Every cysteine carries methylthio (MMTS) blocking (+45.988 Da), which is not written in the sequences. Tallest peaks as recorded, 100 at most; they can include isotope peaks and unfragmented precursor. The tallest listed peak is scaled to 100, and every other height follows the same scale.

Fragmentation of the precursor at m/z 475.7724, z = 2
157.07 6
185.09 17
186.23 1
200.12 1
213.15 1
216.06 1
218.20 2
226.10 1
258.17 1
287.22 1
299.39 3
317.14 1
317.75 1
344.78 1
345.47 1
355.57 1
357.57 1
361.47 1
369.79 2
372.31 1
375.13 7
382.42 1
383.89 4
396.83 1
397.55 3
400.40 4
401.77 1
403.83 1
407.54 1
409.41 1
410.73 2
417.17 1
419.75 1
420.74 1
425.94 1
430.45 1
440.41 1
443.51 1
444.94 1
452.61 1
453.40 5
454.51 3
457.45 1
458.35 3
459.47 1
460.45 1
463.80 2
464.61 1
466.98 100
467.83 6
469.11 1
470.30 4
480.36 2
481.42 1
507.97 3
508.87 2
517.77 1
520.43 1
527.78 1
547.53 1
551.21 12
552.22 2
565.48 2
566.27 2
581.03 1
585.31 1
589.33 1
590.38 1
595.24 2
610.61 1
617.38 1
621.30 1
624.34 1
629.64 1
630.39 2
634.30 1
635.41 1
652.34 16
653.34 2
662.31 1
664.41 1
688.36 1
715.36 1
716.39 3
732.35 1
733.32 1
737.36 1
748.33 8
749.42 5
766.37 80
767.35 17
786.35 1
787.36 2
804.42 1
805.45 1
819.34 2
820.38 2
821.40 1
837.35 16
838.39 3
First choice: IANTAYVAK
Posterior probability: 90%
Modifications: none | Precursor mass error: +7.3 ppm | Intensity explained: 71% | Bonds covered: 6 of 8 | Organism: Bemisia tabaci | Observed mass: 949.530 Da | Order not shown by the fragments: Y6-V7, A8-K9
Peak assignments: 218.20 -> y2 | 480.36 -> y4 | 551.21 -> y5 | 652.34 -> y6 | 766.37 -> y7 | 383.89 -> y7++ | 837.35 -> y8 | 185.09 -> b2 | 748.33 -> y7-H2O | 716.39 -> b7-NH3 | 157.07 -> a2 | 466.98 -> parent-H2O++ | 481.42 -> y4 isotope | 552.22 -> y5 isotope | 653.34 -> y6 isotope | 767.35 -> y7 isotope | 838.39 -> y8 isotope

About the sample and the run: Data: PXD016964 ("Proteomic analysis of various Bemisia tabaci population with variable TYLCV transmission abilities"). This sample is of Bemisia tabaci origin. Conditions of this sample: material: whole adult insects; medium: cotton seedlings. The digest was prepared with trypsin. For these measurements the instrument was LTQ Orbitrap Velos. Low-resolution MS/MS; allow 0.5 m/z on fragment masses.